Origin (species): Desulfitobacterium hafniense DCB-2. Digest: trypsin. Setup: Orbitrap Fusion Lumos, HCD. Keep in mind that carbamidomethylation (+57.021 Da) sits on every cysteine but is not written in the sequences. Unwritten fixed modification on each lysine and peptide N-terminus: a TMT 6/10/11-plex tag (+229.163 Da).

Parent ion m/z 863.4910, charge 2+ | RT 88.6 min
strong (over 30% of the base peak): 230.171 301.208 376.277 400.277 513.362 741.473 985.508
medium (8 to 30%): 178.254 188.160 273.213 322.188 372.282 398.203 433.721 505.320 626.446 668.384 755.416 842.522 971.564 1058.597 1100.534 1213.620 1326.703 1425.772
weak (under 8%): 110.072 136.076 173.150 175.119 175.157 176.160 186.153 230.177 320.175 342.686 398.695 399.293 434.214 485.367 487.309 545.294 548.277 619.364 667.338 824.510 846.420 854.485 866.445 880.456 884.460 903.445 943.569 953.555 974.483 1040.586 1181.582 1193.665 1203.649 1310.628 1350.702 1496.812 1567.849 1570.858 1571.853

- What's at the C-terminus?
  Lysine [K].

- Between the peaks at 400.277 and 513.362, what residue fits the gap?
  Subtraction gives 113.085, which matches the residue mass of leucine or isoleucine (L/I) (113.084).

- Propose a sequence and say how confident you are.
  AVLLDTESYEK [0.99]

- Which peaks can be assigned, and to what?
  136.076 (Imm-Y), 230.171 (intact tag), 273.213 (a1), 301.208 (b1), 372.282 (a2), 376.277 (y1), 400.277 (b2), 485.367 (a3), 487.309 (y2-H2O), 505.320 (y2), 513.362 (b3), 626.446 (b4), 668.384 (y3), 741.473 (b5), 755.416 (y4), 824.510 (b6-H2O), 842.522 (b6), 854.485 (p-H2O++), 866.445 (y5-H2O), 884.460 (y5), 943.569 (a7), 953.555 (b7-H2O), 971.564 (b7), 985.508 (y6), 1040.586 (b8-H2O), 1058.597 (b8), 1100.534 (y7), 1203.649 (b9-H2O), 1213.620 (y8), 1326.703 (y9), 1350.702 (b10), 1425.772 (y10)